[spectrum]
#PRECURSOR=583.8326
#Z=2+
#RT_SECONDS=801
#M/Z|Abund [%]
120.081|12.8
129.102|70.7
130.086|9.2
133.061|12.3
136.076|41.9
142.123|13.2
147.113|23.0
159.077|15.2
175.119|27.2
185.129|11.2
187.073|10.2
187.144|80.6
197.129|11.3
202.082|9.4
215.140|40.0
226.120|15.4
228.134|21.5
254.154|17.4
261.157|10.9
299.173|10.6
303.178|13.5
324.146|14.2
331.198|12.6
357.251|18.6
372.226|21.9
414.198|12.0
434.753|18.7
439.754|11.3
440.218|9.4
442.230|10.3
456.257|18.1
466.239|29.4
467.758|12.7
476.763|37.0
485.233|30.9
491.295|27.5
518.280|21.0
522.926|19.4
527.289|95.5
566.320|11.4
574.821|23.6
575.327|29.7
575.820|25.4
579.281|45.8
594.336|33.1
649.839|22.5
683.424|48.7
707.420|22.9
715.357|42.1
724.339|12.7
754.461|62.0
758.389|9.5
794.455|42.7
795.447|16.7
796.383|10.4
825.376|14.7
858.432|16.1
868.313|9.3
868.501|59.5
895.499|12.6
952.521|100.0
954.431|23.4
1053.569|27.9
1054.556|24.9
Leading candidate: LTGTSLKYQR
Certainty: confident
Mods: none
Theoretical neutral mass: 1165.6455 Da
Intensity explained: 44%
Bonds covered: 9 of 9
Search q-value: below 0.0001
Protein: Small ribosomal subunit protein bS18 (rpsR, F0RHN6)
Protein positions: 66-75
Order not shown by the fragments: none
Marked peaks:
y_8 952.521
y_9 2+ 527.289
a_2 187.144
y_6 794.455
imm Y 136.076
b_2 215.140
y_8 2+ 476.763
y_4 594.336
parent-H2O 2+ iso1 575.327
y_3 466.239
y_9 1053.569
y_1 175.119
parent-H2O 2+ 574.821
y_5 707.420
y_9-H2O 2+ 518.280
int(TG) 159.077
y_2 303.178
y_8-H2O 2+ 467.758
y_7 895.499
b_2-H2O 197.129
b_5-H2O 442.230

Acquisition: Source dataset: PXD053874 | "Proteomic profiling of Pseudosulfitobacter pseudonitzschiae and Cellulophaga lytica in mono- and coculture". Species in the dataset: Cellulophaga lytica and Pseudosulfitobacter pseudonitzschiae. Sample conditions: material: cells from agar colonies; medium: RMAR agar (1.2% agar). Peptides were produced with trypsin as the protease. Acquisition: HCD on Orbitrap Exploris 480.